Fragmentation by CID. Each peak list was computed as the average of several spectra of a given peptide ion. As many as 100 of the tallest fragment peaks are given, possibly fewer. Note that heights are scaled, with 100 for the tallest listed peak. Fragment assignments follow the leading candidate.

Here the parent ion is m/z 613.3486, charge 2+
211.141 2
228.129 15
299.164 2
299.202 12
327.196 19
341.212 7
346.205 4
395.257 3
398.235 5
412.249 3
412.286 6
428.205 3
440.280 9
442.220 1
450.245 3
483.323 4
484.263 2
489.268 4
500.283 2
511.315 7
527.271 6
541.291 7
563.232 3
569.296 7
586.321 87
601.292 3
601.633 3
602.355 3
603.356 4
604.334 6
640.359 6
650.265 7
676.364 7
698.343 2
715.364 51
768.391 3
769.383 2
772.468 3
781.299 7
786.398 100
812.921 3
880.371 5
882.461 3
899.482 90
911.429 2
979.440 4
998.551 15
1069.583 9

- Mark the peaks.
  {"489.268": "y5", "586.321": "y6 +P", "715.364": "y7 +E", "786.398": "y8 +A", "899.482": "y9 +I", "450.245": "y9++", "998.551": "y10 +V", "1069.583": "y11 +A", "228.129": "b3 +GVA", "327.196": "b4 +V", "440.280": "b5 +I", "511.315": "b6 +A", "640.359": "b7 +E", "569.296": "y6-NH3", "698.343": "y7-NH3", "768.391": "y8-H2O", "769.383": "y8-NH3", "882.461": "y9-NH3", "299.202": "a4", "412.286": "a5", "483.323": "a6", "604.334": "precursor-H2O++"}

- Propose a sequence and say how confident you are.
  GVAVIAEPGGSIR
Est. probability: 99%
Runners-up: none found

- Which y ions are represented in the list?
  y5, y6, y7, y8, y9, y10 and y11.

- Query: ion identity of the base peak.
  The identity of the m/z 786.398 peak is y8: the last 8 residues (AEPGGSIR), charge 1+.

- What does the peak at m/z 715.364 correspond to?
  Peak at m/z 715.364, assigned y7: the last 7 residues (EPGGSIR), charge 1+.